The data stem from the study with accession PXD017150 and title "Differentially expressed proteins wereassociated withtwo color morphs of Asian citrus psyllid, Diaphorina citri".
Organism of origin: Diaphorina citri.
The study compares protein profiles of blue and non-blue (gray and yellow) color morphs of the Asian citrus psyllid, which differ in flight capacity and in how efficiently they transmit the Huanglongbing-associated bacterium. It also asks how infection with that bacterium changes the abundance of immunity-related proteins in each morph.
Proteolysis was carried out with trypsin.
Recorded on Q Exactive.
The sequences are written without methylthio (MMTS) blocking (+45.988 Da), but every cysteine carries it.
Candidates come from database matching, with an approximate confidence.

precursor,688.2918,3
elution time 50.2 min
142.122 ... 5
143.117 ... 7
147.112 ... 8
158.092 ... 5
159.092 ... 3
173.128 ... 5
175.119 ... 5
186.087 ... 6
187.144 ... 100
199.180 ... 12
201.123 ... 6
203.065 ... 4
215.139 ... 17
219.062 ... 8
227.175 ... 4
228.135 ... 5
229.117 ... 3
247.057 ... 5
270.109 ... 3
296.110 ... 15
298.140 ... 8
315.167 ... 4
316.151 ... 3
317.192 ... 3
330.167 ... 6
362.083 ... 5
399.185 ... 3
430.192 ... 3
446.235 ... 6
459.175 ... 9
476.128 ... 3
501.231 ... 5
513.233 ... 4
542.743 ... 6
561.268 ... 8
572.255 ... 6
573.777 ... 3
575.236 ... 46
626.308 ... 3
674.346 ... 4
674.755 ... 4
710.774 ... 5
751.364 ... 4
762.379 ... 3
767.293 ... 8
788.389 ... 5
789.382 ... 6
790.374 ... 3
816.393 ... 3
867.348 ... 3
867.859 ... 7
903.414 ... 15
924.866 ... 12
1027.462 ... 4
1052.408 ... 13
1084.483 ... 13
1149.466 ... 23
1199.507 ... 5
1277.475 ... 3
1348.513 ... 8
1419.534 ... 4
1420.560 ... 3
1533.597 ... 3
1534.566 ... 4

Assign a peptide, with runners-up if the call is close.
- TLDSINACDGPDKDIYCK (near certain)

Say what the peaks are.
a2	187.144
b2	215.139
y2	296.110
y9	1084.483
y16^2+	924.866
y3	459.175
internal-LDS-18	298.140
y13^2+	767.293
y11	1348.513
y1	147.112
b3	330.167
internal-SI	201.123
y4	572.255
internal-NA	186.087
y9^2+	542.743
internal-IN	228.135
y10	1199.507
internal-SI-28	173.128
internal-NA-28	158.092
y11^2+	674.755
y12	1419.534
y8	1027.462
internal-DS	203.065
internal-SIN	315.167
b4-18	399.185
b6-18	626.308
internal-LDS	316.151
internal-DGP	270.109
y15^2+	867.348
y13	1533.597
internal-LD	229.117
internal-DSIN	430.192
Probably co-isolated: ILPCDNLDEAAR, charge 2, m/z 688.32; its peaks: y1 175.119, b2 227.175, y3 317.192, y4 446.235, y6 674.346, y7 788.389, y8 903.414, y9 1052.408, y10 1149.466